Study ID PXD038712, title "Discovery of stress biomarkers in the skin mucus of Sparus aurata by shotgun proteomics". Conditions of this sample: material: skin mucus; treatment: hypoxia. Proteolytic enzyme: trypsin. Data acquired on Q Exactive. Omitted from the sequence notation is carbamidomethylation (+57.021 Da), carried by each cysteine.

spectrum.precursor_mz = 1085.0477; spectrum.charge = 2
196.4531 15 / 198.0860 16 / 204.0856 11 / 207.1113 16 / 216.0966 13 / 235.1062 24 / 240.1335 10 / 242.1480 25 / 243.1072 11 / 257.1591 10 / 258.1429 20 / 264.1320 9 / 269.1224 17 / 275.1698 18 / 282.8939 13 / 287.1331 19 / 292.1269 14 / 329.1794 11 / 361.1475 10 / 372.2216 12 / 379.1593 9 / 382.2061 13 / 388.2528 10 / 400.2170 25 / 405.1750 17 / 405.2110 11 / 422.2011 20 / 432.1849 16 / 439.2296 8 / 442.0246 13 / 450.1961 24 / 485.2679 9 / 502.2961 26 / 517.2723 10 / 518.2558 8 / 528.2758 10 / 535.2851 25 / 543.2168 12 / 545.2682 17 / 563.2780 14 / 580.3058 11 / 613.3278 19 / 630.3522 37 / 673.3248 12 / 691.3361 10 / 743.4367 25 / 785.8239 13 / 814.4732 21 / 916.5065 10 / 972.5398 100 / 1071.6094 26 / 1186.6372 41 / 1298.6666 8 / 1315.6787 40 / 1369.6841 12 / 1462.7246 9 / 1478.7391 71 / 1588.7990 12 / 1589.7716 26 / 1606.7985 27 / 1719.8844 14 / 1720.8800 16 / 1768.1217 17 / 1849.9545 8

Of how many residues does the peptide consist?
Number of residues: 20.

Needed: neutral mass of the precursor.
With 1.00728 as the proton mass, (m/z − 1.00728) × 2 = 2168.081 Da.

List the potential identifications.
YAGSALQYEDVGTAIQNLQK [secure]

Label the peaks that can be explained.
| m/z | ion |
|---|---|
| 198.0860 | internal AGS-H2O |
| 207.1113 | a2+ |
| 216.0966 | internal AGS |
| 235.1062 | b2+ |
| 242.1480 | internal LQ |
| 243.1072 | internal QN |
| 257.1591 | y2-H2O+ |
| 258.1429 | y2-NH3+ |
| 264.1320 | a3+ |
| 275.1698 | y2+ |
| 287.1331 | internal AGSA |
| 292.1269 | b3+ |
| 329.1794 | internal GSAL |
| 361.1475 | b4-H2O+ |
| 379.1593 | b4+ |
| 388.2528 | y3+ |
| 400.2170 | internal SALQ |
| 405.2110 | internal LQY |
| 422.2011 | a5+ |
| 432.1849 | b5-H2O+ |
| 450.1961 | b5+ |
| 485.2679 | y4-NH3+ |
| 502.2961 | y4+ |
| 535.2851 | a6+ |
| 545.2682 | b6-H2O+ |
| 563.2780 | b6+ |
| 613.3278 | y5-NH3+ |
| 630.3522 | y5+ |
| 673.3248 | b7-H2O+ |
| 691.3361 | b7+ |
| 743.4367 | y6+ |
| 814.4732 | y7+ |
| 972.5398 | y9+ |
| 1071.6094 | y10+ |
| 1186.6372 | y11+ |
| 1315.6787 | y12+ |
| 1478.7391 | y13+ |
| 1588.7990 | y14-H2O+ |
| 1589.7716 | y14-NH3+ |
| 1606.7985 | y14+ |
| 1719.8844 | y15+ |
| 1720.8800 | y15+ M+1 |

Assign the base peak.
The peak at m/z 972.5398 comes from y9+, that is, the last 9 residues (GTAIQNLQK), charge 1+.

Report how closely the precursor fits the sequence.
Theory gives m/z 1085.0448; the error is then +2.7 ppm.